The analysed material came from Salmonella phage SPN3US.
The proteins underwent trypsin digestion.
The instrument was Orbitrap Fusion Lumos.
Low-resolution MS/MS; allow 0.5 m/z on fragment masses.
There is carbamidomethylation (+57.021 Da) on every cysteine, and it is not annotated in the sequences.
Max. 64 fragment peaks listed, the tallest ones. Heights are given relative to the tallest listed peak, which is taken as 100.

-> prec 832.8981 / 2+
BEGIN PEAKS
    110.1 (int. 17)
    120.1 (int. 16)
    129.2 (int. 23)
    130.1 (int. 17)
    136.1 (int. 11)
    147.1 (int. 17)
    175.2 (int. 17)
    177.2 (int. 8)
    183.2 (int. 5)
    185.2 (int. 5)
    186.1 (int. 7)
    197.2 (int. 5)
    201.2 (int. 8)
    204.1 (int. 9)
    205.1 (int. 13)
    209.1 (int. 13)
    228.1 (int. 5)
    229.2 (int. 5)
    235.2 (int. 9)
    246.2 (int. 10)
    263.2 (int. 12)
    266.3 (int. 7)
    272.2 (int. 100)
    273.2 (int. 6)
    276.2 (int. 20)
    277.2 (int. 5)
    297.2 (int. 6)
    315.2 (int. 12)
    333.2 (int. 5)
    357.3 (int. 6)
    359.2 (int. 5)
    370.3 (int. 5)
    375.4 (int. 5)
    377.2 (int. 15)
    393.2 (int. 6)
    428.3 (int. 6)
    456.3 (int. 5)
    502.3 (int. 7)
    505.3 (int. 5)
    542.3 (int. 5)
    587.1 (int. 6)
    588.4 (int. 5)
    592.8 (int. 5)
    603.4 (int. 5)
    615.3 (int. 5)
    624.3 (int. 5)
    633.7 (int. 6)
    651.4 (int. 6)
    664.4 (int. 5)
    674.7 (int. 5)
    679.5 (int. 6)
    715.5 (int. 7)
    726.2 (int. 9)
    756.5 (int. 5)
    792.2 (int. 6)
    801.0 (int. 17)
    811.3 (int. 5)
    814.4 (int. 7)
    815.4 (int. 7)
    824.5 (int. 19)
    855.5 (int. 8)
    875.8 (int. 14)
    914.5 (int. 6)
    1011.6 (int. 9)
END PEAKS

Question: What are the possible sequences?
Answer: KGEINAWDNEDFVK
Confidence: 99%

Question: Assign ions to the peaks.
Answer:
imm. F: 120.1
y1-H2O: 129.2
y1: 147.1
b2: 186.1
y2-H2O: 228.1
y2-NH3: 229.2
y2: 246.2
b3-H2O: 297.2
b3: 315.2
y3: 393.2
b4: 428.3
b5: 542.3
b8: 914.5

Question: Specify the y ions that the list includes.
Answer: y1, y2 and y3.

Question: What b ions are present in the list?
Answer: b2, b3, b4, b5 and b8.